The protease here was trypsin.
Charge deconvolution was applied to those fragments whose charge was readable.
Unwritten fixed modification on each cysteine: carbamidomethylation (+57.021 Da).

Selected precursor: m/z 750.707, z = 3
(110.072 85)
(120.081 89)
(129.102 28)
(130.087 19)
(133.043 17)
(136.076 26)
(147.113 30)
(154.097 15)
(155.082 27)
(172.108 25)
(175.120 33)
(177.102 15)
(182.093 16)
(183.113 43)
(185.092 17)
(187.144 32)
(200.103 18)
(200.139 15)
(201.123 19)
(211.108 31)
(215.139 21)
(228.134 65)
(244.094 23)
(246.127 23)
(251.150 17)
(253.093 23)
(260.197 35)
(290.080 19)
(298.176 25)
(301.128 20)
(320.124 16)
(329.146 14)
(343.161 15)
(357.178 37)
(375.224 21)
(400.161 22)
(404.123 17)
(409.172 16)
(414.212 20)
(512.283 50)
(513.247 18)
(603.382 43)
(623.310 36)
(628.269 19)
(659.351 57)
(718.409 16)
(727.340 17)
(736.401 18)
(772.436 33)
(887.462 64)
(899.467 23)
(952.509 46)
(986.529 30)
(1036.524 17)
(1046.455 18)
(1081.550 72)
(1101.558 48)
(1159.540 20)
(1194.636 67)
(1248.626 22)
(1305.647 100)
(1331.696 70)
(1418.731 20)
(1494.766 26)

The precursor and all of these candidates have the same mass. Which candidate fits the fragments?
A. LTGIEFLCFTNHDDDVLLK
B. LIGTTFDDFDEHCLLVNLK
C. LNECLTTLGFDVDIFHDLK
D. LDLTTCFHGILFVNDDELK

The answer is C. Matches (b and y ions) = 5 for A, 2 for B, 14 for C and 3 for D.

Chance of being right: 0.99
Fragment annotation: 1305.647 [y11], 120.081 [immonium F], 110.072 [immonium H], 228.134 [b2], 887.462 [y7], 659.351 [y5], 512.283 [y4], 1101.558 [y9], 357.178 [b3], 260.197 [y2], 772.436 [y6], 187.144 [internal LT-CO], 211.108 [b2-NH3], 147.113 [y1], 986.529 [y8], 129.102 [y1-H2O], 253.093 [internal HD], 244.094 [internal NE], 1248.626 [y10], 400.161 [internal FHD], 215.139 [internal LT], 375.224 [y3], 1418.731 [y12], 130.087 [y1-NH3], 290.080 [internal EC], 513.247 [internal DIFH], 404.123 [internal NEC], 133.043 [immonium C(cam)], 320.124 [internal GFD], 200.139 [a2]